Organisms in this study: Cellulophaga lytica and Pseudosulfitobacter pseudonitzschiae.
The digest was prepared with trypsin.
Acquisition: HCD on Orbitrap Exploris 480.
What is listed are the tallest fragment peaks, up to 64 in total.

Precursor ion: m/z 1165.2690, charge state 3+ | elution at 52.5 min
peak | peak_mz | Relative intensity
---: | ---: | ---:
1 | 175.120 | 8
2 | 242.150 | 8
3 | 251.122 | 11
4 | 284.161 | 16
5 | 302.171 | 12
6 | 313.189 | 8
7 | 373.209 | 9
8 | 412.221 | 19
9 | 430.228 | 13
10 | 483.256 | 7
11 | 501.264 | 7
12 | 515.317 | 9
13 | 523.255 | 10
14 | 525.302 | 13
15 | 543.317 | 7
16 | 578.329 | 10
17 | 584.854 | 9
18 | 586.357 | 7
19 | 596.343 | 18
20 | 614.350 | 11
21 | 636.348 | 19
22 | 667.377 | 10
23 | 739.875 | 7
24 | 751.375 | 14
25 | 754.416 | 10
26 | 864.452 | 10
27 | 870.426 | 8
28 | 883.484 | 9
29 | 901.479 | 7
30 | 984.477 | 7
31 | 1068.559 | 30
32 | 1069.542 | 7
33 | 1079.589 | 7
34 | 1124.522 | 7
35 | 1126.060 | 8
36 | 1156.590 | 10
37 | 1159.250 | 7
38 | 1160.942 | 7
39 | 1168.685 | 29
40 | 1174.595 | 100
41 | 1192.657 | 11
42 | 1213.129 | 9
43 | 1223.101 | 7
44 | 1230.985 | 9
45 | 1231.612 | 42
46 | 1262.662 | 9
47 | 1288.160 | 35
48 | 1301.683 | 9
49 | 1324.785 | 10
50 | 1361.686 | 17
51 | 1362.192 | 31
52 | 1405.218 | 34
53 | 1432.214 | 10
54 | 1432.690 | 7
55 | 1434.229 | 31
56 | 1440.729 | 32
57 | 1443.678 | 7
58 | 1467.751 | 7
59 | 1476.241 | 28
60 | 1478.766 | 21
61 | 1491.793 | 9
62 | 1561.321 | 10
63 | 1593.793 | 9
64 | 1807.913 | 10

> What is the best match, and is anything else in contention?
STIAGLAASFLNPDGGTITIDGNDLSKIDLNSFR
Reliability: secure

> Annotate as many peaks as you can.
y(22) 2+ 1174.595 | y(23) 2+ 1231.612 | y(24) 2+ 1288.160 | y(26) 2+ 1405.218 | y(27) 2+ 1440.729 | y(25) 2+ iso1 1362.192 | y(20) 2+ 1068.559 | y(28) 2+ 1476.241 | y(13) 1478.766 | y(5) 636.348 | b(5)-H2O 412.221 | b(7)-H2O 596.343 | y(25) 2+ 1361.686 | b(3)-H2O 284.161 | y(6) 751.375 | b(6)-H2O 525.302 | b(5) 430.228 | b(3) 302.171 | y(10) 1192.657 | b(7) 614.350 | b(8)-H2O 667.377 | b(9)-H2O 754.416 | y(16) 1807.913 | y(4) 523.255 | y(30) 2+ 1561.321 | y(27)-NH3 2+ 1432.214 | y(7) 864.452 | a(6) 515.317 | b(4) 373.209 | y(14) 1593.793 | y(1) 175.120 | int(AGLA) 313.189 | int(IAG) 242.150 | y(21) 2+ 1126.060 | b(10)-H2O 901.479 | b(6) 543.317 | precursor-H2O 3+ 1159.250 | y(23)-NH3 2+ 1223.101 | y(9) 1079.589 | a(7) 586.357 | y(28)-NH3 2+ 1467.751 | y(13) 2+ 739.875